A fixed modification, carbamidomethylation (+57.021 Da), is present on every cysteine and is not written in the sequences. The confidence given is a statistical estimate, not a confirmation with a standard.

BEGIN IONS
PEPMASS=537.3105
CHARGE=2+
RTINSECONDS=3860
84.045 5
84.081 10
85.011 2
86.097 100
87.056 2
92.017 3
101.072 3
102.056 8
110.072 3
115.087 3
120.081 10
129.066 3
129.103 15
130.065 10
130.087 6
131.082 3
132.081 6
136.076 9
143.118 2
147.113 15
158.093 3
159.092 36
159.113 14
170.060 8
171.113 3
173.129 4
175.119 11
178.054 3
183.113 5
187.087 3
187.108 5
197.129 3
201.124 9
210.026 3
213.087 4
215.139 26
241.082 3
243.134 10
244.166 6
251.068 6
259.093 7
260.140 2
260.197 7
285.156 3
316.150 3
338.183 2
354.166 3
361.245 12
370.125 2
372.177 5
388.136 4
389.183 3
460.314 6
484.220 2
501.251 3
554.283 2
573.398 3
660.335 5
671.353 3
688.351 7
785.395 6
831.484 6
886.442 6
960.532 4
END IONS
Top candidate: IEEEIVTLK (secure)
Monoisotopic mass: 1072.6016 Da
Matched intensity: 56%
Bonds covered: 8 of 8
Measured neutral mass: 1072.606 Da
Order not fixed by the main ion series: none
Peaks accounted for: 84.045 = imm E-H2O, 84.081 = imm K-NH3, 86.097 = imm L/I, 102.056 = imm E, 129.103 = y1-H2O, 130.087 = y1-NH3, 147.113 = y1, 173.129 = VT-CO internal, 183.113 = VT-H2O internal, 201.124 = VT internal, 215.139 = a2, 241.082 = EE-H2O internal, 243.134 = b2, 259.093 = EE internal, 260.197 = y2, 354.166 = b3-H2O, 361.245 = y3, 370.125 = EEE-H2O internal, 372.177 = b3, 388.136 = EEE internal, 460.314 = y4, 573.398 = y5, 831.484 = y7, 960.532 = y8

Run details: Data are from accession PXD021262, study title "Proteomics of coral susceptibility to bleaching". Sample details: organism: Montipora capitata; material: coral tissue and skeletal matrix. Protein digestion was performed with trypsin. Setup: Q Exactive, HCD.